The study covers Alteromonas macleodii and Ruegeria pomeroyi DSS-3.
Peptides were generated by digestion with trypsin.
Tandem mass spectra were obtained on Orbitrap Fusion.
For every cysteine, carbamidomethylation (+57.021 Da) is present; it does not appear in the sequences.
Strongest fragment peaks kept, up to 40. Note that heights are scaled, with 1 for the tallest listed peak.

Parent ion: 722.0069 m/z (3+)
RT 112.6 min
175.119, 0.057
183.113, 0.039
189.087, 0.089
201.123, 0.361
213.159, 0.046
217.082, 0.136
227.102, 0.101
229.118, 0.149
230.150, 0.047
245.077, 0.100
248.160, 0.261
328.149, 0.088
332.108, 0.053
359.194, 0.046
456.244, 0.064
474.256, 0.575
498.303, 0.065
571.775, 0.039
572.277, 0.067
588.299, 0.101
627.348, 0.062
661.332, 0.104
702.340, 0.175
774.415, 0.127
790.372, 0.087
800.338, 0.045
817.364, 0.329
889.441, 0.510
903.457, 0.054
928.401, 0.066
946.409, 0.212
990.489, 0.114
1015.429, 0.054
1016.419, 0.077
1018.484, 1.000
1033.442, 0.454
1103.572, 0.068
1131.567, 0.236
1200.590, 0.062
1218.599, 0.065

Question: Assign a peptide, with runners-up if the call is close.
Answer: {"DLLREFDELSEDNNPETK": "confident, 99%"}

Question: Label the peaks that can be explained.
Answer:
- 248.160: y2+
- 474.256: y4+
- 588.299: y5+
- 702.340: y6+
- 817.364: y7+
- 946.409: y8+
- 1033.442: y9+
- 229.118: b2+
- 498.303: b4+
- 627.348: b5+
- 774.415: b6+
- 889.441: b7+
- 1018.484: b8+
- 1131.567: b9+
- 1218.599: b10+
- 230.150: y2-H2O+
- 359.194: y3-H2O+
- 456.244: y4-H2O+
- 800.338: y7-NH3+
- 928.401: y8-H2O+
- 1015.429: y9-H2O+
- 1016.419: y9-NH3+
- 1200.590: b10-H2O+
- 201.123: a2+
- 990.489: a8+
- 1103.572: a9+
- 189.087: internal-SE-CO
- 217.082: internal-SE
- 227.102: internal-PE
- 245.077: internal-DE
- 328.149: internal-PET
- 332.108: internal-SED

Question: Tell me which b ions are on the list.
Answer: b2, b4, b5, b6, b7, b8, b9 and b10.

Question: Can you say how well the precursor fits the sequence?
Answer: Theory gives m/z 722.0062; the error is then +1.0 ppm.